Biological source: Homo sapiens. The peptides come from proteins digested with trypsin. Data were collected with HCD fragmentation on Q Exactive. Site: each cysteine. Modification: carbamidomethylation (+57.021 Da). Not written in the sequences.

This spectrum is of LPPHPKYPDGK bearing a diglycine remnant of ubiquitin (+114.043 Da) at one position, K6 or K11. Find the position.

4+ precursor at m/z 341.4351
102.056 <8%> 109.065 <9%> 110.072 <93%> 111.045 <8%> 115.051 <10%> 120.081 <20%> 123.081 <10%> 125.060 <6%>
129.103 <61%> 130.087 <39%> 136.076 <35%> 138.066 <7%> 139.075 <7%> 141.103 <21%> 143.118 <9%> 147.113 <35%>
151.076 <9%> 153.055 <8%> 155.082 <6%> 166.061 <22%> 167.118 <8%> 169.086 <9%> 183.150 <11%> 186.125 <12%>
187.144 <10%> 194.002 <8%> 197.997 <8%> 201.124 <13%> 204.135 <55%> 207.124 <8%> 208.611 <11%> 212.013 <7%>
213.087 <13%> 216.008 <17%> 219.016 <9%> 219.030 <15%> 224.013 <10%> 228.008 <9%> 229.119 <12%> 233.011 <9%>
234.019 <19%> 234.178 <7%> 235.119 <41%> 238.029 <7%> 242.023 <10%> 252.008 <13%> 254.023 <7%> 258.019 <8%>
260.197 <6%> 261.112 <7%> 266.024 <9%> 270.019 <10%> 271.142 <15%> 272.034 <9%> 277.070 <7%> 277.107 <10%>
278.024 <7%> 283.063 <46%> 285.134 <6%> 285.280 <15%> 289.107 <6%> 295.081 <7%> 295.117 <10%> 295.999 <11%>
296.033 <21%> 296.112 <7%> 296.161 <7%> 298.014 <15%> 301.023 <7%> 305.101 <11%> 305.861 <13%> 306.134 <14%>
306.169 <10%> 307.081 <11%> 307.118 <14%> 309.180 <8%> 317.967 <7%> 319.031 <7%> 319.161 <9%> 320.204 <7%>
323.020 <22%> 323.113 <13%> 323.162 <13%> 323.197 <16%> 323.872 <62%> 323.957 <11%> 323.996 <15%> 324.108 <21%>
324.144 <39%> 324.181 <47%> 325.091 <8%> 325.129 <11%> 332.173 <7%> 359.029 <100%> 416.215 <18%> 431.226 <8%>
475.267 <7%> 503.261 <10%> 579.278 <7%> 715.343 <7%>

The modification is located at K6, i.e. LPPHPK[GG]YPDGK. A fit to y1 at 147.113, y2 at 204.135 and y4 at 416.215 is obtained with K6 and not with K11.

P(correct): 99%
Fragment ions: y1 (147.113); y2 (204.135); y3 (319.161); y4 (416.215); y4++ (208.611); y5 (579.278); y1-H2O (129.103); y1-NH3 (130.087); y2-H2O (186.125); a2 (183.150); imm. H (110.072); imm. Y (136.076)